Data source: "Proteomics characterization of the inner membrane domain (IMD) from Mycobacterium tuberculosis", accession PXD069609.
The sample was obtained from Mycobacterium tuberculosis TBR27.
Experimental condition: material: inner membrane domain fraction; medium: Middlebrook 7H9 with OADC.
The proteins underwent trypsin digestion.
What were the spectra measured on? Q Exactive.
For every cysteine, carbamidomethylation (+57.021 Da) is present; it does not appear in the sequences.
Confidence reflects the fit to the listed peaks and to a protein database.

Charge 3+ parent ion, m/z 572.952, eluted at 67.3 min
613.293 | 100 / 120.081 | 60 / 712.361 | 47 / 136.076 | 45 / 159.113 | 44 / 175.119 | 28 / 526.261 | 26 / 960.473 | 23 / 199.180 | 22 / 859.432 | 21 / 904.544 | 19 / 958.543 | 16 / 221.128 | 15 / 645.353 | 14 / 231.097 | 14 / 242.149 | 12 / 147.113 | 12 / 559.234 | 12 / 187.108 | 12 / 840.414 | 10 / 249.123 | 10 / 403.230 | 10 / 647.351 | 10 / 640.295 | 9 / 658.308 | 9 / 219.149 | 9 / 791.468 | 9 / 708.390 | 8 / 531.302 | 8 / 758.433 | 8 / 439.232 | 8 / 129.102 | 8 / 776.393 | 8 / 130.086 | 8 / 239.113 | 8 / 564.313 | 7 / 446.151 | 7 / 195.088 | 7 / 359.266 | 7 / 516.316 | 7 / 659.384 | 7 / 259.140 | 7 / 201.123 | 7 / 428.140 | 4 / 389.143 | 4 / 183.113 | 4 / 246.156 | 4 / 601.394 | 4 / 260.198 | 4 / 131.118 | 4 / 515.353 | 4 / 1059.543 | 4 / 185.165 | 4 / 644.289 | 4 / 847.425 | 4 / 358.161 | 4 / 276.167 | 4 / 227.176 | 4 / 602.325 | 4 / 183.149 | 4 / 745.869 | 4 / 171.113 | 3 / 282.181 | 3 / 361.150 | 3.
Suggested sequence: IGDGTDVVTFVSSYTR - 0.99
Modifications: none; Calculated mass: 1715.8366 Da; Explained intensity: 62%; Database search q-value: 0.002; Protein's organism: Mycobacterium tuberculosis
Assignments: 120.081 = Imm-F, 136.076 = Imm-Y, 159.113 = int. VS-CO, 171.113 = b2, 175.119 = y1, 183.113 = int. VT-H2O, 187.108 = int. VS, 201.123 = int. VT, 221.128 = int. TF-CO, 249.123 = int. TF, 259.140 = y2-NH3, 276.167 = y2, 439.232 = y3, 526.261 = y4, 559.234 = b6, 613.293 = y5, 640.295 = b7-H2O, 658.308 = b7, 712.361 = y6, 840.414 = b9-H2O, 859.432 = y7, 960.473 = y8, 1059.543 = y9
Apparently also in the isolation window: PIATPEVYAEMLGQAK [z=3] - 147.113 = y1, 282.181 = b3, 403.230 = y4, 516.316 = y5, 647.351 = y6, 708.390 = b7, 776.393 = y7, 847.425 = y8